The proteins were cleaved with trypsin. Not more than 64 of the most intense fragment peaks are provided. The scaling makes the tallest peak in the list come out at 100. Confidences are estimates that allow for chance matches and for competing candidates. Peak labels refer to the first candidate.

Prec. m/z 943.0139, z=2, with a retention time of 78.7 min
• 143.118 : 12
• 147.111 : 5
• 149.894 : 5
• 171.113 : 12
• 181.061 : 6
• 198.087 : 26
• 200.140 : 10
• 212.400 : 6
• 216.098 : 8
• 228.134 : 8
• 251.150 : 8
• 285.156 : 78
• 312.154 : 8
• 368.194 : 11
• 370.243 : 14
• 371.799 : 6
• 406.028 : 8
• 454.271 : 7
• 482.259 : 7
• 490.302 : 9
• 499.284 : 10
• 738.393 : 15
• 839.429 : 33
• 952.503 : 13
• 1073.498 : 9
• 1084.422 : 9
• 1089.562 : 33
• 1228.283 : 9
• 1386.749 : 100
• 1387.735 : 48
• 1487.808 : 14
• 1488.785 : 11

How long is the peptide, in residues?
17 residues.

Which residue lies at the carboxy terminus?
Lysine [K].

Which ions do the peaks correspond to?
a2+ (143.118), y1+ (147.111), b2+ (171.113), SQ-H2O internal (198.087), LN-CO internal (200.140), SQ internal (216.098), LN internal (228.134), IH internal (251.150), b3+ (285.156), b5-NH3+ (482.259), y4+ (490.302), b5+ (499.284), y7+ (839.429), y8+ (952.503), y9+ (1089.562), y12+ (1386.749), y13+ (1487.808)

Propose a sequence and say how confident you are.
GLNITPSIHLSFDSQKK - high

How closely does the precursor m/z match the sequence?
The deviation from the calculated m/z of 943.0125 is +1.5 ppm.

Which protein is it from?
Chaperone protein HtpG (htpG, A0AAW9K7R7, Helicobacter pylori), residues 57 to 73.